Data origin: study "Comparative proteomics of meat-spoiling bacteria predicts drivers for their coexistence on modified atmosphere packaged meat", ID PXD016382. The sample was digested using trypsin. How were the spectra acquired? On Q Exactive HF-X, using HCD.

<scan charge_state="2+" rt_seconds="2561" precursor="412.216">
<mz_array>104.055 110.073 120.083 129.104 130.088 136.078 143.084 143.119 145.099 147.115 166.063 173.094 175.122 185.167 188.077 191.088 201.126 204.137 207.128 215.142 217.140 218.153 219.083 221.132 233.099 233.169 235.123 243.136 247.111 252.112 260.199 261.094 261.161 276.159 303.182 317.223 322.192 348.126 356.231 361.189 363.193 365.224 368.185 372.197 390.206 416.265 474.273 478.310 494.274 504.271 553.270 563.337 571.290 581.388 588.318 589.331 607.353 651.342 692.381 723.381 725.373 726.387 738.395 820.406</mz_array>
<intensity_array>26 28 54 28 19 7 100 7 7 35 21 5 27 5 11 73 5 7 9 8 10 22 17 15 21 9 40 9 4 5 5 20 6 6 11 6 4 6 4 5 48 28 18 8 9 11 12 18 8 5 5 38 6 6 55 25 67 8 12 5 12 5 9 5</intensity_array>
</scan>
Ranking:
- MEFLAGR [very strong, 99%]
Mods: none; Molecular formula: C36H58N10O10S; Share of listed intensity explained: 20%; Order taken from the database: A5-G6
Marked peaks: y1+ (175.122) | y3+ (303.182) | y4+ (416.265) | y5+ (563.337) | y6+ (692.381) | b2+ (261.094) | a2+ (233.099) | imm. M (104.055) | imm. F (120.083)